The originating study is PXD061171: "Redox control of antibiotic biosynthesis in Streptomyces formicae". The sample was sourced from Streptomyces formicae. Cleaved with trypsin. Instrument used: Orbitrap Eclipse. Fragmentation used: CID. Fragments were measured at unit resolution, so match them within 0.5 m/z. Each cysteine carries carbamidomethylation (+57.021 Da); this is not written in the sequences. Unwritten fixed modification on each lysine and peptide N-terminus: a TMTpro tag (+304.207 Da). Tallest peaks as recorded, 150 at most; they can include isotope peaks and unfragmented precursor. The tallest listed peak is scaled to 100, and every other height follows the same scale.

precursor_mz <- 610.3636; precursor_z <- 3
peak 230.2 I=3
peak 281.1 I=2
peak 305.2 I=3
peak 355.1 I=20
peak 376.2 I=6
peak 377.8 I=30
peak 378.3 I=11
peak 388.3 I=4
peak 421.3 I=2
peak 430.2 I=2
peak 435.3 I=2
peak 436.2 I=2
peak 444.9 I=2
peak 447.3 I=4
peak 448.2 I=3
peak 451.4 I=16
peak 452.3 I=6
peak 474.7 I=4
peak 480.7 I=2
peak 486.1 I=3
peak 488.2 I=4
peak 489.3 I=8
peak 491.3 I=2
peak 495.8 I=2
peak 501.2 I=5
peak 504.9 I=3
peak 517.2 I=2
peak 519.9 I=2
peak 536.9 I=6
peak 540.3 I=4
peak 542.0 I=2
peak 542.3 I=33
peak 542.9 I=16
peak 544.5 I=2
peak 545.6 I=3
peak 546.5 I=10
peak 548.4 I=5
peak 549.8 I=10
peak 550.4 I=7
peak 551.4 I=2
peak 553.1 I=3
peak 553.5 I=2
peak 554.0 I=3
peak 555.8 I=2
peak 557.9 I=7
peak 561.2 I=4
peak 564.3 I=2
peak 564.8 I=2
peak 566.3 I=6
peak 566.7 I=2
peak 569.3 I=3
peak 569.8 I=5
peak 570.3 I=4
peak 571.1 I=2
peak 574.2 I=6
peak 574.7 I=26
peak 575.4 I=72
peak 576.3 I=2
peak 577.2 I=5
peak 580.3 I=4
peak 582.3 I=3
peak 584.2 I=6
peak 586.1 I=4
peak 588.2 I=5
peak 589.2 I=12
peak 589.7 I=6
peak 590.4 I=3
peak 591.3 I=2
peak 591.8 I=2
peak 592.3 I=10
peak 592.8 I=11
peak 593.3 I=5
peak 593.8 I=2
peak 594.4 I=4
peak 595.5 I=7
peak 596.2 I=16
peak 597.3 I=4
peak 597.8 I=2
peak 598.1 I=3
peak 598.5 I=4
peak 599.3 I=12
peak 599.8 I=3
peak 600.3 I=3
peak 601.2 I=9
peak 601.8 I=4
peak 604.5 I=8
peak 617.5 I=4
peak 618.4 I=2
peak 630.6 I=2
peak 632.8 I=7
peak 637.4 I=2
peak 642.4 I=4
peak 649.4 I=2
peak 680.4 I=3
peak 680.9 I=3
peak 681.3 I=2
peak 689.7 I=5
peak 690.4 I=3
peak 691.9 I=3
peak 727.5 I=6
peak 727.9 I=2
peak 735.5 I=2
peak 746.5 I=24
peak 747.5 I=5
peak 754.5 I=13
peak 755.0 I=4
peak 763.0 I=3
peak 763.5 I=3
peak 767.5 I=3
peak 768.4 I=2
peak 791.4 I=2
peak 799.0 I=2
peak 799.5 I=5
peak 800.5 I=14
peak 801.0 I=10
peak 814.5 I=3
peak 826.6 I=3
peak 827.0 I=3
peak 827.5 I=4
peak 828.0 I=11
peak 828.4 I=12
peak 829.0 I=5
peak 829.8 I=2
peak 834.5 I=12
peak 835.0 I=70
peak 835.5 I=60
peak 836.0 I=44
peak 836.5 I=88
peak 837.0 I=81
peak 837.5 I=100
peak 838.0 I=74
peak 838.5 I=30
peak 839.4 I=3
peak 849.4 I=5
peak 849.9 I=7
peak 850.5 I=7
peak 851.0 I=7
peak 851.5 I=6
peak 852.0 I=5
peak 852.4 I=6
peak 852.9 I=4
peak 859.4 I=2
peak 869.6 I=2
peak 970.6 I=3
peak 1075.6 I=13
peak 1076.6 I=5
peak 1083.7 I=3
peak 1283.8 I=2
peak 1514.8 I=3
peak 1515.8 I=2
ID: AAVAELTDKFR, high, 85%; or something unlisted, very low, 15%
Modified residues: only the fixed ones
Elemental formula: C70[13C]14H139N17[15N]4O23
Monoisotopic mass: 1828.0704 Da
Error: -0.8 ppm
Explained intensity: 13%
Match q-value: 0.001
From protein: Large ribosomal subunit protein uL10 (rplJ, A0A291QDV6)
Position in protein: 8-18
Observed mass: 1828.069 Da
Specificity: one end was not made by the enzyme
Identified fragments:
376.2  b1
377.8  y3²⁺
447.3  b2
542.3  y6²⁺
546.5  b3
599.3  b4-H2O
617.5  b4
618.4  b4+i
746.5  b5
747.5  b5+i
754.5  y3
828.4  b10²⁺
859.4  b6
869.6  y4
970.6  y5
1075.6  b8
1076.6  b8+i
1083.7  y6
1283.8  y8